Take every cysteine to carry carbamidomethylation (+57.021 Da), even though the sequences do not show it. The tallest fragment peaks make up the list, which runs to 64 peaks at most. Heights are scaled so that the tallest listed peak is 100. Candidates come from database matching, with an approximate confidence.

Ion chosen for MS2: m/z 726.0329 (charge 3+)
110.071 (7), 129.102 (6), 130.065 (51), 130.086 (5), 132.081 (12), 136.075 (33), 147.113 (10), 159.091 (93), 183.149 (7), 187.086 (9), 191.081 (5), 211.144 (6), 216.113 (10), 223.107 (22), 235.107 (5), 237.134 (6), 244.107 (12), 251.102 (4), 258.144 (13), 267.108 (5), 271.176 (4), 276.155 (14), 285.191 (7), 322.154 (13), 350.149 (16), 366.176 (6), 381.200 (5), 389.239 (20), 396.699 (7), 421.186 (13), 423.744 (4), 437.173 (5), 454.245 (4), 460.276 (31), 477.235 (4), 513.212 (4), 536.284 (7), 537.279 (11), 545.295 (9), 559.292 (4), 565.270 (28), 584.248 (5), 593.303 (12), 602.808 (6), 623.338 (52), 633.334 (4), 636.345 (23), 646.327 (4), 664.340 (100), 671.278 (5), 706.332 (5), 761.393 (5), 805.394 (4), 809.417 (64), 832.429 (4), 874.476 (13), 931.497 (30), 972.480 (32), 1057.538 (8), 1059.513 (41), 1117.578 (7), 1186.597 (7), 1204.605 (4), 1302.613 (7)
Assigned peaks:
147.113 → y1 +K
276.155 → y2 +E
389.239 → y3 +L
460.276 → y4 +A
623.338 → y5 +Y
809.417 → y6 +W
972.480 → y7 +Y
1059.513 → y8 +S
1302.613 → y10 +GW
565.270 → b6
664.340 → b7 +V
761.393 → b8 +P
381.200 → b8++
874.476 → b9 +L
931.497 → b10 +G
1117.578 → b11 +W
559.292 → b11++
1204.605 → b12 +S
602.808 → b12++
129.102 → y1-H2O
130.086 → y1-NH3
258.144 → y2-H2O
396.699 → y6-NH3++
646.327 → b7-H2O
1186.597 → b12-H2O
537.279 → a6
636.345 → a7
183.149 → internal PL-CO
211.144 → internal PL
216.113 → internal GW-CO
223.107 → internal SY-CO
235.107 → internal YA
237.134 → internal HV
244.107 → internal GW
251.102 → internal SY
267.108 → internal EH
322.154 → internal YW-CO
350.149 → internal YW
366.176 → internal EHV
421.186 → internal WYA
454.245 → internal PLGW
477.235 → internal YALE
513.212 → internal YWY
584.248 → internal YWYA
110.071 → Imm-H
136.075 → Imm-Y
159.091 → Imm-W
Best hit: AGGLEHVPLGWSYWYALEK (99%)
PTMs: none | Molecular formula: C105H146N24O27 | Protein match: N-acetylglucosamine-6-sulfatase (GNS, P15586) | Species: Homo sapiens | Neutral mass: 2175.077 Da

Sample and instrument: Derived from Homo sapiens. Peptide fragmentation: HCD.